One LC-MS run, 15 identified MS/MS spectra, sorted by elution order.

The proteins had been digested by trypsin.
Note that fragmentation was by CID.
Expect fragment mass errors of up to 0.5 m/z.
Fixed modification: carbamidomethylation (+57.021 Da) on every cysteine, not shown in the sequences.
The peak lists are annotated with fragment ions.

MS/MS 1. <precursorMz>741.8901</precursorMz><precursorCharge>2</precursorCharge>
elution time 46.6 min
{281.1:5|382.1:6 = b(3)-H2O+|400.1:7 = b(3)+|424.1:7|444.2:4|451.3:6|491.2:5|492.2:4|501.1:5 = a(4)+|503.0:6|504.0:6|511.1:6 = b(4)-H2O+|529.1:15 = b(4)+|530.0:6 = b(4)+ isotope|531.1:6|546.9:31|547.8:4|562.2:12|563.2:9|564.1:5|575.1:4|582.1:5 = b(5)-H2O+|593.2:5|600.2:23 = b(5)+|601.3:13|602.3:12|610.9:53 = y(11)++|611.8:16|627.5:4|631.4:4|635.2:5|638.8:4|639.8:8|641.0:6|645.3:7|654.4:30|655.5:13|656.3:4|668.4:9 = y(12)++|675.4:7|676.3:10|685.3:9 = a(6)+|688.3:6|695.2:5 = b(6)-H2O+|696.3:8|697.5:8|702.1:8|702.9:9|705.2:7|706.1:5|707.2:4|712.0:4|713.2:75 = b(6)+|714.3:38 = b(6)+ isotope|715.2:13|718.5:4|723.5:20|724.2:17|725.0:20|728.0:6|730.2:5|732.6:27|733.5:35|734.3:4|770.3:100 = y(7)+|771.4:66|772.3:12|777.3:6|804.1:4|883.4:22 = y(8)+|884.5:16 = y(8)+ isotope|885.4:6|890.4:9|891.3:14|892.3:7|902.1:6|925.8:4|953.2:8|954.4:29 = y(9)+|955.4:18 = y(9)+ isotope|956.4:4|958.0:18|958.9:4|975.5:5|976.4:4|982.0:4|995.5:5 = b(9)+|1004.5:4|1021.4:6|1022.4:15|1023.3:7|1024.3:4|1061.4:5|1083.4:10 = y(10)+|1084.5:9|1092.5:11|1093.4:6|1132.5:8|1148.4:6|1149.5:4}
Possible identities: {"FDHEALPANLISR": "99%"}
Formula: C66H103N19O20 | Bonds covered: 7 of 12 | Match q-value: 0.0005 | Measured neutral mass: 1481.766 Da | Order not fixed by the main ion series: P7-N9, L10-R13

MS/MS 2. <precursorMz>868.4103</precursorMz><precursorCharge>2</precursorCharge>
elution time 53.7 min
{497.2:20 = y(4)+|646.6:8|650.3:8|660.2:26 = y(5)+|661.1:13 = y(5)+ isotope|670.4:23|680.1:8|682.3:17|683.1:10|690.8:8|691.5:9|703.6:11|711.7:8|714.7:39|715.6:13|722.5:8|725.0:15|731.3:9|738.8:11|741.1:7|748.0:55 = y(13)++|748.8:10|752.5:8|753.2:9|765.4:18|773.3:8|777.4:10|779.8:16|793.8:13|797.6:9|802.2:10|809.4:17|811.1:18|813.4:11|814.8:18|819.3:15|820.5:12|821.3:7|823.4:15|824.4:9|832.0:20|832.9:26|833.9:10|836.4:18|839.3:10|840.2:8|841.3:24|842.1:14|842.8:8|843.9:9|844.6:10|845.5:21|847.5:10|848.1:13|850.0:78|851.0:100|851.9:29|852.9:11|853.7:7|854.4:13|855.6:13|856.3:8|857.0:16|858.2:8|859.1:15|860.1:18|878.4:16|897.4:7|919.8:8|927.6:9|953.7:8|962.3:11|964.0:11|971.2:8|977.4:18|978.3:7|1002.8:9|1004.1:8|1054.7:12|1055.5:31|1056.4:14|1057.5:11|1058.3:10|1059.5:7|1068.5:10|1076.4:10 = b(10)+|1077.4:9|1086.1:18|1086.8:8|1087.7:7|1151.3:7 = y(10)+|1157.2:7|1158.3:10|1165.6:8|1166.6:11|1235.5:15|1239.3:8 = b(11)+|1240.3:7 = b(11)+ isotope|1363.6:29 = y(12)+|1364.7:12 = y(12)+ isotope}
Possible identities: {"IQMPDGSFAEYPQPR": "90%"}
Formula: C77H114N20O24S | Bonds covered: 5 of 14 | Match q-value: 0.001 | Measured neutral mass: 1734.806 Da | Order not fixed by the main ion series: I1-Q2, P4-D5, G6-E10, P12-R15

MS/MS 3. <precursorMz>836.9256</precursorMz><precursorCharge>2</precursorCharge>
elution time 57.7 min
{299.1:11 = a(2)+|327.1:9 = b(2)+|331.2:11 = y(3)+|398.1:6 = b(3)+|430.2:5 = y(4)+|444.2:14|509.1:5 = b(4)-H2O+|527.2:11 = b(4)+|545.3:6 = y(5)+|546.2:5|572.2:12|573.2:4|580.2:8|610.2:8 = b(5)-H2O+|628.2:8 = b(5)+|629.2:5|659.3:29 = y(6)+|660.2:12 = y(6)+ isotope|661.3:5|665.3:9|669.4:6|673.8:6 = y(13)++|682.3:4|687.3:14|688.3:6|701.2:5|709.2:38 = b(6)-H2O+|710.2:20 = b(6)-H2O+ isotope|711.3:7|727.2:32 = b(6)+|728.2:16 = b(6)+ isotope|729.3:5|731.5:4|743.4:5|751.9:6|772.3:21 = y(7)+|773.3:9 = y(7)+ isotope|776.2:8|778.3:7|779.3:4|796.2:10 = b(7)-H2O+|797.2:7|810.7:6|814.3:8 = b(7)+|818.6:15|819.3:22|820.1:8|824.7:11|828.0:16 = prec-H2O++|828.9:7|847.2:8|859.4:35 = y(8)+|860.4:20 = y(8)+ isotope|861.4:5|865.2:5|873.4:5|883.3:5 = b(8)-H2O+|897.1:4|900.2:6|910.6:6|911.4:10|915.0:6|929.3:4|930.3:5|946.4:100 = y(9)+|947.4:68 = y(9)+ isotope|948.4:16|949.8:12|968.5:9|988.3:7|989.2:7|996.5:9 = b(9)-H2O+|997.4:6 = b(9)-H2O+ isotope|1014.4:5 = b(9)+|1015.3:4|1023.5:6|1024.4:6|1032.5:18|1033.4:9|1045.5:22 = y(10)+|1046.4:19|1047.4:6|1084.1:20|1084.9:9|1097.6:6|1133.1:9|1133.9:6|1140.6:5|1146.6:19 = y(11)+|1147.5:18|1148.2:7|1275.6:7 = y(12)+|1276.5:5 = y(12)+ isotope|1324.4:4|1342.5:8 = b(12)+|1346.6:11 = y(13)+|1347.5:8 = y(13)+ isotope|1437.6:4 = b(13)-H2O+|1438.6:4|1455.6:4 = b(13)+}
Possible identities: {"YYAETVSSLNDVLAK": "99%"}
Formula: C75H117N17O26 | Bonds covered: 12 of 14 | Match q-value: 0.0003 | Measured neutral mass: 1671.837 Da | Order not fixed by the main ion series: A14-K15

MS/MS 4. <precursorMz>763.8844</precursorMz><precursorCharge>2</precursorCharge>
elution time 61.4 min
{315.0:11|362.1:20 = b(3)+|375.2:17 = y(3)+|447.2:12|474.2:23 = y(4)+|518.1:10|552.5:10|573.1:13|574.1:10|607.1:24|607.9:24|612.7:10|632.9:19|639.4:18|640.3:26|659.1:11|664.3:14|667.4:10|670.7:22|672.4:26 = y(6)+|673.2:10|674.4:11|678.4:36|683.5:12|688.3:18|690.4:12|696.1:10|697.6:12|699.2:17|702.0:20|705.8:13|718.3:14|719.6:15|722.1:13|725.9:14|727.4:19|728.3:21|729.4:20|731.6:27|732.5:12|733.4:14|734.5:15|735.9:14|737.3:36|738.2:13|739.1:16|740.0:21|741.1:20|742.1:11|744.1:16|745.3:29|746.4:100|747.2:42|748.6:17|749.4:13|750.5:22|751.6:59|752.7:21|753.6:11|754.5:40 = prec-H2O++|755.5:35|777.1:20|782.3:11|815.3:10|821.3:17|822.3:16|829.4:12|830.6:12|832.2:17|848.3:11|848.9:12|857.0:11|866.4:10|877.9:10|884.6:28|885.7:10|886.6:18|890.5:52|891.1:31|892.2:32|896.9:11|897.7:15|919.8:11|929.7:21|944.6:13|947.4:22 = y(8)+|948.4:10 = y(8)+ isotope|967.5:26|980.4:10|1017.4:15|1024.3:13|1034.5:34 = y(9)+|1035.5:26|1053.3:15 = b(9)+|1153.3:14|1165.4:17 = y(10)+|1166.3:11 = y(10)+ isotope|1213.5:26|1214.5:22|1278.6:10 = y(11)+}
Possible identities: {"TFLMSDCVVVEVK": "99%"}
Formula: C67H111N15O21S2 | Bonds covered: 7 of 12 | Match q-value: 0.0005 | Measured neutral mass: 1525.754 Da | Order not fixed by the main ion series: T1-F2, D6-C7, E11-K13

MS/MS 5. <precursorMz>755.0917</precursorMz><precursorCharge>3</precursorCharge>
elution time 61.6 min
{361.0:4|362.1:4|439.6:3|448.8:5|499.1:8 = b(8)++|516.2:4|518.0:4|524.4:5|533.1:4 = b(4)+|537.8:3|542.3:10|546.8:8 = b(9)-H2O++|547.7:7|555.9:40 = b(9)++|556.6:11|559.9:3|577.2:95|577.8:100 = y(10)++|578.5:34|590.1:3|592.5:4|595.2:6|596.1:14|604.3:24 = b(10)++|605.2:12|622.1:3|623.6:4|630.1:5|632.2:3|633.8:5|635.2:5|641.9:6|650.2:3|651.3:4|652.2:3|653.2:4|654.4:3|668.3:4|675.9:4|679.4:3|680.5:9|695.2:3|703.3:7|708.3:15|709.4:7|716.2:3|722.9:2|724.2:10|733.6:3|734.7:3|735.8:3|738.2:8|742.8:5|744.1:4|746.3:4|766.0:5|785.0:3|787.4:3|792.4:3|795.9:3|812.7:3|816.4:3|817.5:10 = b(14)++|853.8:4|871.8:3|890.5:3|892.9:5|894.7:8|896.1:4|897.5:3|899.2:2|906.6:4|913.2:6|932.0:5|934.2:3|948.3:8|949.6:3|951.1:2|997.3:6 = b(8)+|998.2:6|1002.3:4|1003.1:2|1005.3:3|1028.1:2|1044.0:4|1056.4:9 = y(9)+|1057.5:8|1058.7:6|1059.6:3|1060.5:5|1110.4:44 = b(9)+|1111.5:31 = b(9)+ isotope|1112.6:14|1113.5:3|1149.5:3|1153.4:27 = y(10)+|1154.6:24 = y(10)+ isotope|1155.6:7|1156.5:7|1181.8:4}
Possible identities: {"KKFETLSYLPPLTDEQLLK": "99%"}
Formula: C106H171N23O31 | Bonds covered: 5 of 18 | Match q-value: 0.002 | Measured neutral mass: 2262.253 Da | Order not fixed by the main ion series: K1-E4, T5-Y8, P11-D14, E15-K19

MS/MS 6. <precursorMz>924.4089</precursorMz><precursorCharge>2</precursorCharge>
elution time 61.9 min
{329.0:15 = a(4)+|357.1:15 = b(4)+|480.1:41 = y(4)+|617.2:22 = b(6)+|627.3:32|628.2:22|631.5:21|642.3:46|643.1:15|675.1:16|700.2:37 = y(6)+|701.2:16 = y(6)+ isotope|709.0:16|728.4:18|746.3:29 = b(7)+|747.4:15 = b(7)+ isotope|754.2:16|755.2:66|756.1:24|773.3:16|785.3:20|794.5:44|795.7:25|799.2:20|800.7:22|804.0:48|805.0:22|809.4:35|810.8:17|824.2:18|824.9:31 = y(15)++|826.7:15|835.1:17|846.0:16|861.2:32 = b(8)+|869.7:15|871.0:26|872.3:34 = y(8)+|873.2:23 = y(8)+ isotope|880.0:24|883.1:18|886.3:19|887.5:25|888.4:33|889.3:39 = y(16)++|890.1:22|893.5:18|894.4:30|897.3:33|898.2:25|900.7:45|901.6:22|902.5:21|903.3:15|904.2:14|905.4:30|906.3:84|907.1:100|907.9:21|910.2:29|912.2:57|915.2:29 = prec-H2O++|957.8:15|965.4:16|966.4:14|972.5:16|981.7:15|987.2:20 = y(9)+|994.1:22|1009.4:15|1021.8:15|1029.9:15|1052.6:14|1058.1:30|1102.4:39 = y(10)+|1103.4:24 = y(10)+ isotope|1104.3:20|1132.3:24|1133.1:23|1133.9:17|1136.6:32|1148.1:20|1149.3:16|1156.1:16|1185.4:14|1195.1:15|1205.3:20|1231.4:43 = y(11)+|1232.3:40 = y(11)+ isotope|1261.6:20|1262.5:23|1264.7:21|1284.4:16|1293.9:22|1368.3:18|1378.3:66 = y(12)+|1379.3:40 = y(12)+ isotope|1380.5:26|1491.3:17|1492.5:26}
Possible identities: {"AEGVLFEDDGDGYGFTR": "99%"}
Formula: C81H114N20O30 | Bonds covered: 10 of 16 | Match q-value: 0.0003 | Measured neutral mass: 1846.803 Da | Order not fixed by the main ion series: G3-V4, G10-D11, G12-Y13, G14-R17

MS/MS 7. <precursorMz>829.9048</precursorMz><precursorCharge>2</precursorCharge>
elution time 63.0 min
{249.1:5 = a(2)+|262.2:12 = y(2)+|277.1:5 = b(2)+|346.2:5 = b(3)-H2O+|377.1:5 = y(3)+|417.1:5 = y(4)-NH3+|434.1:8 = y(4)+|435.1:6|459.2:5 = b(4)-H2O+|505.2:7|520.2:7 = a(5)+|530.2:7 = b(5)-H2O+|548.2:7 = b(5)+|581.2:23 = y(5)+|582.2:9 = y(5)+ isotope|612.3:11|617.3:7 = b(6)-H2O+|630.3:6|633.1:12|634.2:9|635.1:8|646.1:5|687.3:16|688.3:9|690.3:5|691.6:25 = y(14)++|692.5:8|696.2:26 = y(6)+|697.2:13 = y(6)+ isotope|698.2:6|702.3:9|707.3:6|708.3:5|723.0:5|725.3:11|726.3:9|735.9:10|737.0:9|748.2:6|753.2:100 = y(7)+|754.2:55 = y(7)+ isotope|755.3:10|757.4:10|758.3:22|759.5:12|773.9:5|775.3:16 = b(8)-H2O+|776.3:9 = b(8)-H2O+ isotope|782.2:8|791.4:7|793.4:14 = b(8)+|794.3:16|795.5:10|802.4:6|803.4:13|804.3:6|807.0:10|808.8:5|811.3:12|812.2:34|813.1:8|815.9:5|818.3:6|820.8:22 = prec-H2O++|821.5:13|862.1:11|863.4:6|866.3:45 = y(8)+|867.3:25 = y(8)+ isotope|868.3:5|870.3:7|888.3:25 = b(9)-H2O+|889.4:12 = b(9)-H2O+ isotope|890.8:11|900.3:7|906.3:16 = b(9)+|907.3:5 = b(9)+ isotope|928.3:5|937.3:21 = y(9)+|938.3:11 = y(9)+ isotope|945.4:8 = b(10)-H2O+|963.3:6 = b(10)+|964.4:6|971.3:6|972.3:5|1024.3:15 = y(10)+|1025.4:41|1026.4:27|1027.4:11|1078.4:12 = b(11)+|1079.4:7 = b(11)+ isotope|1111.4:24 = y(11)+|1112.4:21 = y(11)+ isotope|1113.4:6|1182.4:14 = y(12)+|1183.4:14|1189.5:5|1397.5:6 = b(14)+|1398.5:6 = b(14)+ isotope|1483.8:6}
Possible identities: {"LYSIASSALGDFGDSR": "99%"}
Formula: C72H111N19O26 | Bonds covered: 12 of 15 | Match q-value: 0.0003 | Measured neutral mass: 1657.795 Da | Order not fixed by the main ion series: L1-Y2, S3-I4, S15-R16

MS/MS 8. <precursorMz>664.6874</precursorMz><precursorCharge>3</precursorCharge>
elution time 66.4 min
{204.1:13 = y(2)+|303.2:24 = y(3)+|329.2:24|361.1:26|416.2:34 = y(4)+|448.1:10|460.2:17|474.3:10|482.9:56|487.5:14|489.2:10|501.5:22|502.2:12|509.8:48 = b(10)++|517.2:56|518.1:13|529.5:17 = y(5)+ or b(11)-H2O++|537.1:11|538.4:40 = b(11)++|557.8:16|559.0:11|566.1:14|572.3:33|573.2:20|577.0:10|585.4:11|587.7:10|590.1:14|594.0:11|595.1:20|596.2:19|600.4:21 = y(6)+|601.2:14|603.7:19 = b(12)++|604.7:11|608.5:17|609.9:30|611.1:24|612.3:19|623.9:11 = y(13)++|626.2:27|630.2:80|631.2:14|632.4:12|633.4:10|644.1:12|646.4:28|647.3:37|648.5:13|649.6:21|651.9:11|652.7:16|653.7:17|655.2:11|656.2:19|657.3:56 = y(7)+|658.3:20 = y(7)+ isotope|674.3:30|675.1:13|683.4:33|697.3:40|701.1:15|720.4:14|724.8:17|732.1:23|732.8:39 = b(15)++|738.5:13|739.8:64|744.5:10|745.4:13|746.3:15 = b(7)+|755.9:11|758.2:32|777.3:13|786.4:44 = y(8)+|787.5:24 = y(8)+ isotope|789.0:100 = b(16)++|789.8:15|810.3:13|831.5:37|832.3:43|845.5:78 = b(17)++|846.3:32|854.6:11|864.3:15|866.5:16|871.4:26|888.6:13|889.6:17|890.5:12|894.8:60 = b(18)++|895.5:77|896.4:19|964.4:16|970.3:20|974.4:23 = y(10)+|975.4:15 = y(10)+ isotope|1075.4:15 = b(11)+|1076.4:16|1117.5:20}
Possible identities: {"TPVYTIASNAGMEGALIVGK": "90%"}
Formula: C88H146N22O28S | Bonds covered: 10 of 19 | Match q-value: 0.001 | Measured neutral mass: 1991.040 Da | Order not fixed by the main ion series: T1-A7, S8-A10, G19-K20

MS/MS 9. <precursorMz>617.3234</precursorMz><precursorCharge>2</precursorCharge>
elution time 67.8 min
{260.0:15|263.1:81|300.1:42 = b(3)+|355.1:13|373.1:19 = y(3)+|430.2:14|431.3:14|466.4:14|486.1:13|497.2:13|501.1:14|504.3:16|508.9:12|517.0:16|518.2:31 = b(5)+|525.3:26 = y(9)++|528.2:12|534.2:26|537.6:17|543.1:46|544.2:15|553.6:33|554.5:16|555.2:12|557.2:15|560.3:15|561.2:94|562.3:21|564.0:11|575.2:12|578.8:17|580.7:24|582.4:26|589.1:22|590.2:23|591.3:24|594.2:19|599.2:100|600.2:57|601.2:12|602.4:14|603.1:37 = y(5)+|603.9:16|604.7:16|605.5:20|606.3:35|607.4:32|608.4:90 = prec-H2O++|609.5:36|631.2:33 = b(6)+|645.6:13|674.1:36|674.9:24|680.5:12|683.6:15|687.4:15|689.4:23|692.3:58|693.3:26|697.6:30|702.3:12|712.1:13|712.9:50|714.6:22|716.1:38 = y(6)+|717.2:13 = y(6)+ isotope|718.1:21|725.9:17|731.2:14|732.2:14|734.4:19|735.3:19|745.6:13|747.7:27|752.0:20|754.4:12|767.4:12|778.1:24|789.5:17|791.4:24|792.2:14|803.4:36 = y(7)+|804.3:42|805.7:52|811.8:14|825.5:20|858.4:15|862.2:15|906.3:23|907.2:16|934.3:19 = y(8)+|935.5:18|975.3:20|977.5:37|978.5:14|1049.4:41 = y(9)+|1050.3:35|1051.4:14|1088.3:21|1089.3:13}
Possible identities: {"ALDMSLDDIIK": "90%"}
Formula: C53H92N12O19S | Bonds covered: 6 of 10 | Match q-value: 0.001 | Measured neutral mass: 1232.632 Da | Order not fixed by the main ion series: A1-L2, I9-K11

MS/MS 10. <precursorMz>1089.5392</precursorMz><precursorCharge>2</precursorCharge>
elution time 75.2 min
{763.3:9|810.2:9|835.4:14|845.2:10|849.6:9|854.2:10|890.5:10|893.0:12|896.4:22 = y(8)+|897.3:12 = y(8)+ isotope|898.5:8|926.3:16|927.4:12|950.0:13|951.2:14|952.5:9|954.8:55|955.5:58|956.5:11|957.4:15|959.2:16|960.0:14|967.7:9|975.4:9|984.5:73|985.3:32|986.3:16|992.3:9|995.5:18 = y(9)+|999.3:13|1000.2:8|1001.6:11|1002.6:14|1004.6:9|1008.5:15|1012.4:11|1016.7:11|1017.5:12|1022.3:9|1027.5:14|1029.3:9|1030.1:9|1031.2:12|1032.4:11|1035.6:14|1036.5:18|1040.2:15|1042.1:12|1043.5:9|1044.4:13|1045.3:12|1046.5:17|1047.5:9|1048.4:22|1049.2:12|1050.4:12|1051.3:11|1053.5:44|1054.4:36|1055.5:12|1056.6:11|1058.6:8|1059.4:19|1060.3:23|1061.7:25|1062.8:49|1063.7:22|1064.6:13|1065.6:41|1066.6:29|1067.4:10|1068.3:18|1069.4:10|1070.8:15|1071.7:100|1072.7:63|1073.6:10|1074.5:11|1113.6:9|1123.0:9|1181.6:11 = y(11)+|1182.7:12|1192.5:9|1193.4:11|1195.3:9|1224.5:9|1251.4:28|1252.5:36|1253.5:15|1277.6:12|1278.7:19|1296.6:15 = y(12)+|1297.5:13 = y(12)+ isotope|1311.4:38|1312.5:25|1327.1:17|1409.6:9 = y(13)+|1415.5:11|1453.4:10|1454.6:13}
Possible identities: {"YTEDMELDDAVHTAILTLK": "90%"}
Formula: C95H152N22O34S | Bonds covered: 5 of 18 | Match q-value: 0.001 | Measured neutral mass: 2177.064 Da | Order not fixed by the main ion series: Y1-E6, D9-A10, H12-K19

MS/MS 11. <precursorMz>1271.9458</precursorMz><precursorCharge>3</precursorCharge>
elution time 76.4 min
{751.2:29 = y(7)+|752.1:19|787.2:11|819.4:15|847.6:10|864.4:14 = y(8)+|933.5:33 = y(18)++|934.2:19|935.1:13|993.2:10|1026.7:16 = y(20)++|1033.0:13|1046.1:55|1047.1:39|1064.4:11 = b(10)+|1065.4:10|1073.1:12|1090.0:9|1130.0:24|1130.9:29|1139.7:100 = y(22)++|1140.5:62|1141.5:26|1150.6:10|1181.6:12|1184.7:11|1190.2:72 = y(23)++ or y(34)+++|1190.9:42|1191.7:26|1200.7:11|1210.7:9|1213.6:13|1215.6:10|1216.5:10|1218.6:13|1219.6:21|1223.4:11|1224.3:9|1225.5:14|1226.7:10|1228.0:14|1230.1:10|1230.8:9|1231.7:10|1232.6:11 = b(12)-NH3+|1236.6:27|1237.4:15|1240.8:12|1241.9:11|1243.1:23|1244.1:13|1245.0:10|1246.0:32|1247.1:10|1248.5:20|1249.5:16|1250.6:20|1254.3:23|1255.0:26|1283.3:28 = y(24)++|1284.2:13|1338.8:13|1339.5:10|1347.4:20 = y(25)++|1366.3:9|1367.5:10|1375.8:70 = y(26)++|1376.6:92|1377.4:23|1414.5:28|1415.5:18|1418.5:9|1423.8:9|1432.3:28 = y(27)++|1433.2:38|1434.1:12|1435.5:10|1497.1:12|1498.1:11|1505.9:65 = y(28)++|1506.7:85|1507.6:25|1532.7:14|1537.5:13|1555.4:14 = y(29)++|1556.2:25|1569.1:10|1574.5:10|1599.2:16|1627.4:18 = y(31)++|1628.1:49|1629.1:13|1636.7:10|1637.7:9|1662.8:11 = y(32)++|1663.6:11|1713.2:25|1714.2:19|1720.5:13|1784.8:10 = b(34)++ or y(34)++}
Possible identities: {"FVENAGSVFLGQWTPESVGDYASGTNHVLPTSGYAR": "90%"}
Formula: C171H249N45O55 | Bonds covered: 13 of 35 | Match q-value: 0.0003 | Measured neutral mass: 3812.816 Da | Order not fixed by the main ion series: F1-N4, G6-S7, W13-T14, P15-E16, S17-V18, G19-V28, P30-R36

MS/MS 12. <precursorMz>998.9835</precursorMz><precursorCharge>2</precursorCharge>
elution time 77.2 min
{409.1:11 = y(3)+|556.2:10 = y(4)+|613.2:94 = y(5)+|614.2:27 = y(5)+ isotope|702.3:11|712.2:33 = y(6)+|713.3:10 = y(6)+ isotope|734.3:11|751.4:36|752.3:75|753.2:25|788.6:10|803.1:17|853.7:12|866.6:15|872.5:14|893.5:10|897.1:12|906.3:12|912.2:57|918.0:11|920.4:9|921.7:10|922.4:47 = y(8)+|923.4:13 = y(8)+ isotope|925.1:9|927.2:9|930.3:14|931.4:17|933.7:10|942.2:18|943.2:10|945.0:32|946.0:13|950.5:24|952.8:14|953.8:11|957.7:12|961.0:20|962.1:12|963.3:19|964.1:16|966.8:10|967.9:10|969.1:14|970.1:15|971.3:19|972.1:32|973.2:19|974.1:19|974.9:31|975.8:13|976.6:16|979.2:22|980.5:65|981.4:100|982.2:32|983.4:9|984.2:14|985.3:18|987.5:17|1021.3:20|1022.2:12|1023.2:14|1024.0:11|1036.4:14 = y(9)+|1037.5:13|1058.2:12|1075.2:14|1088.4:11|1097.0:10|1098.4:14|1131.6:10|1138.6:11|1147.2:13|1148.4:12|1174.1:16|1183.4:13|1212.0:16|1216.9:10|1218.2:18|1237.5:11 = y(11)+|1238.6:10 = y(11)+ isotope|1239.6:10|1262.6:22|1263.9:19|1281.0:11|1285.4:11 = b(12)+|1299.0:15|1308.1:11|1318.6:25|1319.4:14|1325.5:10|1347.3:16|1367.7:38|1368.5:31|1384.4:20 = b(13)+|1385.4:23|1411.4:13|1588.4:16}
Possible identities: {"ELDVESSSNNPIVGFFSR": "90%"}
Formula: C87H133N23O31 | Bonds covered: 7 of 17 | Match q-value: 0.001 | Measured neutral mass: 1995.952 Da | Order not fixed by the main ion series: E1-S7, S8-N9, P11-I12, F16-R18

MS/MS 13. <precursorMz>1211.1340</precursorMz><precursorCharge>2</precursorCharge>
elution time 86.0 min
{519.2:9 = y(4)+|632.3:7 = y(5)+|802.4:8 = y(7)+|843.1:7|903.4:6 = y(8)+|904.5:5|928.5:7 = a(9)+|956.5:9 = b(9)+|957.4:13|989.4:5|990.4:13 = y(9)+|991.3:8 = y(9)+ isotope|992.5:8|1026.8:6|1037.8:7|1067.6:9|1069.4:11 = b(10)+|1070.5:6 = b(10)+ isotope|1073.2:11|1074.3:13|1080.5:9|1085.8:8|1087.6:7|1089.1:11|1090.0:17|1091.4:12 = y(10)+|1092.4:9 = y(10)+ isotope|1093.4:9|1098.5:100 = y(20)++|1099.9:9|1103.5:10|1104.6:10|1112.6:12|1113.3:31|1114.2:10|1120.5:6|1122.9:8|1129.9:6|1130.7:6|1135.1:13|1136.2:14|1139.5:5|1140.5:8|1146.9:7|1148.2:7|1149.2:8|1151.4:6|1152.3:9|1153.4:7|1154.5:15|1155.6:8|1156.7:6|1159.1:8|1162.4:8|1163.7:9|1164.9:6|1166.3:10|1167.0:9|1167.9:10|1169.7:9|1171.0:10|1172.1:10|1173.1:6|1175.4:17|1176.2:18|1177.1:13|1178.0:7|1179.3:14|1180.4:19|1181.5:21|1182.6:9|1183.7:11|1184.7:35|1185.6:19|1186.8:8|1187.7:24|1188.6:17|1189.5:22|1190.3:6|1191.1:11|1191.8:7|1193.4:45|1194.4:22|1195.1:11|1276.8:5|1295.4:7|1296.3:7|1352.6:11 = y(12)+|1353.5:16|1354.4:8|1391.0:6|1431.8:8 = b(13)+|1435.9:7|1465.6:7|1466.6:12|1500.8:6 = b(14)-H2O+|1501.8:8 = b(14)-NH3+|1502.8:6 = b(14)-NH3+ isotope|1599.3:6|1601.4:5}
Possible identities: {"IIPTDSSEILFNTSTGLIEGWK": "99%"}
Formula: C110H173N25O36 | Bonds covered: 9 of 21 | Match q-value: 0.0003 | Measured neutral mass: 2420.253 Da | Order not fixed by the main ion series: P3-I9, F11-N12, G16-L17, E19-K22

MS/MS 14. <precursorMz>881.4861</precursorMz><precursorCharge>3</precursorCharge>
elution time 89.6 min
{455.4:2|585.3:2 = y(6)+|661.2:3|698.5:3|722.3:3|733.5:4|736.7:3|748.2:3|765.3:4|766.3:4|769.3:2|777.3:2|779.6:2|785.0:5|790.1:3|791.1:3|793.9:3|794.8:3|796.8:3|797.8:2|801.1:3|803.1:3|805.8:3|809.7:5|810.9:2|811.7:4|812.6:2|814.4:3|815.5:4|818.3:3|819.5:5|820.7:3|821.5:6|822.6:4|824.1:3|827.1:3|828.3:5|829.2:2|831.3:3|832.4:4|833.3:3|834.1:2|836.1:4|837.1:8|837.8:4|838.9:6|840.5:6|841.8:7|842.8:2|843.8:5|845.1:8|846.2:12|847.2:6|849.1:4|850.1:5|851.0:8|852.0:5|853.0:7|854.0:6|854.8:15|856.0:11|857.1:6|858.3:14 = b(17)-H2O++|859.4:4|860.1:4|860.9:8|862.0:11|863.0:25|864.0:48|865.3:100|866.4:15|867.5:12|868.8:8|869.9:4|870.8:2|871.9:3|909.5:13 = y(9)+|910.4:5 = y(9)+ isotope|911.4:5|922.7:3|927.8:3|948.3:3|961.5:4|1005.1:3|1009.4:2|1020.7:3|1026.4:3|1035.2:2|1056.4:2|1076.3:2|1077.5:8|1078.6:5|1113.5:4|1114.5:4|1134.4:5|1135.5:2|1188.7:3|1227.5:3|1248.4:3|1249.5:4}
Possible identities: {"GAMLYVINTTLAPALGFPLNPQAAAK": "90%"}
Formula: C122H196N30O33S | Bonds covered: 2 of 25 | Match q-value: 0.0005 | Measured neutral mass: 2641.436 Da | Order not fixed by the main ion series: G1-F17, P18-N20, P21-K26

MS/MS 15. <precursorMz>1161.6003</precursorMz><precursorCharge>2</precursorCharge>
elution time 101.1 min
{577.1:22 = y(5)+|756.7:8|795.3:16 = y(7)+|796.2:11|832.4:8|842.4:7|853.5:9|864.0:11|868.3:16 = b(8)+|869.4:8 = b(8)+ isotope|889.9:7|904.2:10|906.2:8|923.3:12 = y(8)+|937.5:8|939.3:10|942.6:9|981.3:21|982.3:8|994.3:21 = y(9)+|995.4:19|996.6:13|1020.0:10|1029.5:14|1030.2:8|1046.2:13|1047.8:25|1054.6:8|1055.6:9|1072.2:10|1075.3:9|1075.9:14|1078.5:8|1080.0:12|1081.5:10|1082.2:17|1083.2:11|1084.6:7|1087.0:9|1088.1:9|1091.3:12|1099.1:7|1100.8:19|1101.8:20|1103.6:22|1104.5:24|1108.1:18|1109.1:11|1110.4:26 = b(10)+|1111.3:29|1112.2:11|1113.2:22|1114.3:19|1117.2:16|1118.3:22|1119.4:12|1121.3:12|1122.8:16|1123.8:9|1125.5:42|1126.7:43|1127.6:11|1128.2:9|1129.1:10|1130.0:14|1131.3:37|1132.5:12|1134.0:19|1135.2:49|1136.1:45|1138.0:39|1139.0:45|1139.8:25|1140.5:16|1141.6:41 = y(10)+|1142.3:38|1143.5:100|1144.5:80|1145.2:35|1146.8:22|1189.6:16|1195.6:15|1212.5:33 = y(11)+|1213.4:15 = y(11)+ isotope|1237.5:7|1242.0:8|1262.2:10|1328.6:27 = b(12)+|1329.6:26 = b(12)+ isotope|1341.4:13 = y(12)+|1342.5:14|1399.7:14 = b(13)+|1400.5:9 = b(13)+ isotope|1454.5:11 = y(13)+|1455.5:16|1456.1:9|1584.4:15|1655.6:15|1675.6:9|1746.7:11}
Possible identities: {"LELAQLAELEAFAQFASDLDK": "90%"}
Formula: C105H164N24O35 | Bonds covered: 8 of 20 | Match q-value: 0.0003 | Measured neutral mass: 2321.186 Da | Order not fixed by the main ion series: L1-E8, F15-A16, S17-K21